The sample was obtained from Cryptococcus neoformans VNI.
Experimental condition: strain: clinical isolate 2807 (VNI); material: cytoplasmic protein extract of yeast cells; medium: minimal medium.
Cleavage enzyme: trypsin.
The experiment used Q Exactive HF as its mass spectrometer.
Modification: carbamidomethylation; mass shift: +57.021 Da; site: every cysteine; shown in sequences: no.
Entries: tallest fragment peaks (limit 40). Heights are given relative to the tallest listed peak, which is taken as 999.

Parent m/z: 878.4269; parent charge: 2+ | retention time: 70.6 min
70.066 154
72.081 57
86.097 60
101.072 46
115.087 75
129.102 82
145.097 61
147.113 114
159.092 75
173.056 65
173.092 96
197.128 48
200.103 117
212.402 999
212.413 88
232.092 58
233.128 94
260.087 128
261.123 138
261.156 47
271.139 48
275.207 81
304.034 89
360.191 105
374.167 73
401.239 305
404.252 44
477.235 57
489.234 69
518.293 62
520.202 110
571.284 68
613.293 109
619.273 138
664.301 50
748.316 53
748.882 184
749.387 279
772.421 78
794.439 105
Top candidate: DGSPYVEVDYLNEKK
Reliability: 0.99
Alternative assignments: -
Molecular formula: C78H118N18O28
Calculated monoisotopic mass: 1754.8363 Da
Mass error: +1.7 ppm
Share of listed intensity explained: 41%
Bond coverage: 10 of 14
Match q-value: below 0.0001
Protein: non-chaperonin molecular chaperone ATPase (CNAG_00334, J9VEL7)
Position in protein: 102-116
Protein's organism: Cryptococcus neoformans
Measured neutral mass: 1754.839 Da
Order not fixed by the main ion series: D1-G2, P4-Y5, V8-D9, Y10-L11
Interpreted peaks:
70.066 154 P immonium
72.081 57 V immonium
86.097 60 L/I immonium
101.072 46 ?
115.087 75 ?
129.102 82 y1-H2O
145.097 61 ?
147.113 114 y1
159.092 75 ?
173.056 65 b2
173.092 96 ?
197.128 48 ?
200.103 117 ?
212.402 999 ?
212.413 88 ?
232.092 58 a3
233.128 94 ?
260.087 128 b3
261.123 138 ?
261.156 47 ?
271.139 48 ?
275.207 81 y2
304.034 89 ?
360.191 105 internal PYV
374.167 73 ?
401.239 305 ?
404.252 44 y3
477.235 57 ?
489.234 69 internal PYVE
518.293 62 y4
520.202 110 b5
571.284 68 ?
613.293 109 ?
619.273 138 b6
664.301 50 ?
748.316 53 b7
748.882 184 y12²⁺
749.387 279 y12²⁺ M+1
772.421 78 ?
794.439 105 y6